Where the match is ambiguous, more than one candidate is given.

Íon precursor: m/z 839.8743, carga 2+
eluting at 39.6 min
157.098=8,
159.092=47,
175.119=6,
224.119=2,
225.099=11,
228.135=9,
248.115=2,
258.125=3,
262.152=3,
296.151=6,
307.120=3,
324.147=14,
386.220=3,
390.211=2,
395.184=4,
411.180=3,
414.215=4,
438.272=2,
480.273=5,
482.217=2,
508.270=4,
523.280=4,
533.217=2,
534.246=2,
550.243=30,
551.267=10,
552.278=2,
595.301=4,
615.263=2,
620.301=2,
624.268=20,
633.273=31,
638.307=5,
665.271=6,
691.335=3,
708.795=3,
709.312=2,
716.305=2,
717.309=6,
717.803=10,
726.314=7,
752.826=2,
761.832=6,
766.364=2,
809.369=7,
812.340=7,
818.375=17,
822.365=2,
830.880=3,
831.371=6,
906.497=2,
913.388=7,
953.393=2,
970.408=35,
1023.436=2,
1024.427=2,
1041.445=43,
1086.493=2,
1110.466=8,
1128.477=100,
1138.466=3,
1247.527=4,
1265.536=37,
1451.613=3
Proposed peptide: (carb)-LAWHSAGTFDC(cam)QSR (confidence 90%)
Mods: carbamylation on the N-terminus and carbamidomethylation on C11 | Chemical formula: C71H103N23O23S | Calculated mass: 1677.7318 Da | Bond coverage: 13 of 13 | Order not shown by the fragments: none
Ions assigned: 175.119 y1, 262.152 y2, 390.211 y3, 550.243 y4, 665.271 y5, 812.340 y6, 913.388 y7, 970.408 y8, 1041.445 y9, 1128.477 y10, 1265.536 y11, 633.273 y11++, 1451.613 y12, 726.314 y12++, 761.832 y13++, 157.098 b1, 228.135 b2, 414.215 b3, 638.307 b5, 766.364 b7, 752.826 b13++, 533.217 y4-NH3, 1023.436 y9-H2O, 1024.427 y9-NH3, 1110.466 y10-H2O, 1247.527 y11-H2O, 624.268 y11-H2O++, 717.309 y12-H2O++, 717.803 y12-NH3++, 620.301 b5-H2O, 691.335 b6-H2O, 386.220 a3, 831.371 p-NH3++, 225.099 int(HS), 258.125 int(AW), 296.151 int(WH-CO), 324.147 int(WH), 395.184 int(AWH), 411.180 int(WHS), 482.217 int(AWHS), 159.092 imm(W)

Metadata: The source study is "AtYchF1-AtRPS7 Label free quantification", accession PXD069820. The sample was taken from Arabidopsis thaliana. Label-free proteomics of Arabidopsis seedlings overexpressing AtYchF1 or AtRPS7 in their respective knockdown mutant backgrounds. Lines expressing interaction-deficient mutant forms are included to assess the functional significance of the YchF1–RPS7 interaction, with Columbia wild type as a control. Recorded for this sample: material: whole seedlings; time: 11 days old. The proteins were cleaved with trypsin. The fragmentation method was HCD, and the measurements were made on Orbitrap Fusion Lumos.